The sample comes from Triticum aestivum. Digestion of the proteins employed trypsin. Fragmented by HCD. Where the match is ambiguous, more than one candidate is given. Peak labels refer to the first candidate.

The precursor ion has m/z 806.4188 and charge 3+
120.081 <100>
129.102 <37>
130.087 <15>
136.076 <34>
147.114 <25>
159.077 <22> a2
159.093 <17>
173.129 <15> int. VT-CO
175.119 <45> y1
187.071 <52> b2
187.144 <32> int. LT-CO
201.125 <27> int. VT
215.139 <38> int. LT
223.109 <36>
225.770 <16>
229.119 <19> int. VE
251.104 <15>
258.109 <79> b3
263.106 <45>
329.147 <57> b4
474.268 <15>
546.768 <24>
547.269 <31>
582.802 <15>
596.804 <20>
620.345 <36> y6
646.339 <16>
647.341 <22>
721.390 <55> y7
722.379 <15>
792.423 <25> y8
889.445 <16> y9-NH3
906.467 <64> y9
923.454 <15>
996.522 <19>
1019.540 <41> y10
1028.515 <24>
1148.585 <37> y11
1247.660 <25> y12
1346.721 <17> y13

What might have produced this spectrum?
1) DAAALTADAVTAVVELNATSSTAVR, confident

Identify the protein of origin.
VWFA domain-containing protein (CFC21_095037, A0A9R1LPB3), residues 31 to 55.

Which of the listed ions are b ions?
b2, b3 and b4.